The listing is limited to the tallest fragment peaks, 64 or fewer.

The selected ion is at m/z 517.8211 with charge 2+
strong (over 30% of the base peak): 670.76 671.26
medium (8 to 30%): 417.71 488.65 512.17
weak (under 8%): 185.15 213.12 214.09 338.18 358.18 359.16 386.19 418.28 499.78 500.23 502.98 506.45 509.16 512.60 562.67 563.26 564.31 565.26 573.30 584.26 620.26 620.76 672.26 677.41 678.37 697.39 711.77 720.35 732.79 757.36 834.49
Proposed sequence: SLHLLIPNK
Confidence: probable, 90%
Mods: none
Formula: C48H83N13O12
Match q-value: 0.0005
Protein's organism: Saccharomyces cerevisiae
Explained peaks:
| m/z | ion |
|---|---|
| 358.18 | y3 |
| 584.26 | y5 |
| 697.39 | y6 |
| 417.71 | y7^2+ |
| 338.18 | b3 |
| 564.31 | b5 |
| 677.41 | b6 |
| 359.16 | y3 isotope |
| 565.26 | b5 isotope |
| 678.37 | b6 isotope |

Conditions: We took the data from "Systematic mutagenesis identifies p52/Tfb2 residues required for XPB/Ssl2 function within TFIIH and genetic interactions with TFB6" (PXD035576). The sample originates from Saccharomyces cerevisiae. Recorded for this sample: material: Rad3-protein A immunoprecipitate (TFIIH) from whole-cell extract; medium: CSM minus leucine; extract: IgG pull-down, TEV elution, trypsin digest. Digestion enzyme: trypsin. The data come from Orbitrap Eclipse. Fragment m/z values are accurate only to about 0.5.